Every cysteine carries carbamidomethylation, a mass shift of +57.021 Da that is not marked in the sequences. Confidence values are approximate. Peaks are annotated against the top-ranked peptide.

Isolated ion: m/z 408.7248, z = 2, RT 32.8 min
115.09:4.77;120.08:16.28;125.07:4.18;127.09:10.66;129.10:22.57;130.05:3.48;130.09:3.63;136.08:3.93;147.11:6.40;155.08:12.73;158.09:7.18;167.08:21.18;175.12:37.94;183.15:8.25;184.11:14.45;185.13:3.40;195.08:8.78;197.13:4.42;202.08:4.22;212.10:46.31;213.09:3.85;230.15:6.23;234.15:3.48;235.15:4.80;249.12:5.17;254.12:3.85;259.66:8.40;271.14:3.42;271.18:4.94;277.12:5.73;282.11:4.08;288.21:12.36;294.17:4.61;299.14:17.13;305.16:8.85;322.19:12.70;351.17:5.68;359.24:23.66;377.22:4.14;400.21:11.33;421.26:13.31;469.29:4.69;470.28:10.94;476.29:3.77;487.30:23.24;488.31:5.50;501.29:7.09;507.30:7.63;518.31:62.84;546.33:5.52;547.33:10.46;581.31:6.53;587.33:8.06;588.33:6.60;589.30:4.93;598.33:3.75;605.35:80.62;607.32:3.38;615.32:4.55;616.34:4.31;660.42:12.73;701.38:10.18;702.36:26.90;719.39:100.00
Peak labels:
175.12,y1
322.19,y2
421.26,y3
518.31,y4
259.66,y4^2+
605.35,y5
719.39,y6
212.10,b2
299.14,b3
158.09,y1-17
305.16,y2-17
501.29,y4-17
587.33,y5-18
294.17,y5-18^2+
701.38,y6-18
702.36,y6-17
195.08,b2-17
282.11,b3-17
184.11,a2
271.14,a3
400.21,parent-17^2+
197.13,internal PV
202.08,internal NS
120.08,imm F
Interpretation: PNSPVFR
Conf.: high, 99%
Modified residues: none
Elemental formula: C37H57N11O10
Calculated monoisotopic mass: 815.4290 Da
Share of listed intensity explained: 63%
Bonds covered: 6 of 6
Source protein: Breast cancer anti-estrogen resistance protein 3 (BCAR3, O75815)
Location: 361-367
Taxon: Homo sapiens
Neutral mass: 815.435 Da

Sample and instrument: Material from Homo sapiens was analysed. How were the ions fragmented? By HCD.